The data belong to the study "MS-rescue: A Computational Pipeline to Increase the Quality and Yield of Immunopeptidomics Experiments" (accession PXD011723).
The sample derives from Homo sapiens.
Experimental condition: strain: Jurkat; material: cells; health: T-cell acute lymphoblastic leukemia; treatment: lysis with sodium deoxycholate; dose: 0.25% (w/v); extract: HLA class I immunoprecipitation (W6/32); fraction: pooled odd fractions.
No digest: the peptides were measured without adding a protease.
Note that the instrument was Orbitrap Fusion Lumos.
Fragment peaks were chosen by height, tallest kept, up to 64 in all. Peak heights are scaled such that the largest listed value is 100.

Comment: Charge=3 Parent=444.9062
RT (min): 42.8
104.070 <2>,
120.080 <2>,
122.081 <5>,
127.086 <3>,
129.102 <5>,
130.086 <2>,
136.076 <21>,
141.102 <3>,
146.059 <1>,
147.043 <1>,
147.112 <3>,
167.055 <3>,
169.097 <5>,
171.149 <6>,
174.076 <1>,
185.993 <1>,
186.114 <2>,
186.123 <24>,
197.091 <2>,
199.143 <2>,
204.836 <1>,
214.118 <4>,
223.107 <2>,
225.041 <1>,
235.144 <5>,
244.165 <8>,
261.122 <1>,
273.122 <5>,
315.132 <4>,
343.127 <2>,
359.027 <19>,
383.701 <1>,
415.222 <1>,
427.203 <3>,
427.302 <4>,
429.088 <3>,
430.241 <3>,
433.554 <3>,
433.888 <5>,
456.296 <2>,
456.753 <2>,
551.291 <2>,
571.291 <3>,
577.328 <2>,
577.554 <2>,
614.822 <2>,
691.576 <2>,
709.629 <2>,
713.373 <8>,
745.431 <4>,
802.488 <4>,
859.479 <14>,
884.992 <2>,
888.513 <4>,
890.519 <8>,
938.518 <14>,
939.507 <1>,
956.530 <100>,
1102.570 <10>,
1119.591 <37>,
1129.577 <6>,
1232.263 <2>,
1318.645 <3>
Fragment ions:
147.112 → y1 +K
244.165 → y2 +P
745.431 → y6
859.479 → y7 +N
430.241 → y7++
956.530 → y8 +P
1119.591 → y9 +Y
214.118 → b2 +NV
129.102 → y1-H2O
130.086 → y1-NH3
938.518 → y8-H2O
939.507 → y8-NH3
1102.570 → y9-NH3
551.291 → y9-H2O++
197.091 → b2-NH3
186.123 → a2
261.122 → internal YP
713.373 → internal PNFRPT
120.080 → imm(F)
136.076 → imm(Y)
Peptide call: NVYPNFRPTPK, probability 99%
Modifications: none
Error: -1.4 ppm
Intensity explained: 65%
Bonds covered: 6 of 10
Protein: NADH dehydrogenase [ubiquinone] 1 beta subcomplex subunit 4 (NDUFB4, O95168)
Location: 75-85
Order not fixed by the main ion series: N1-V2, F6-T9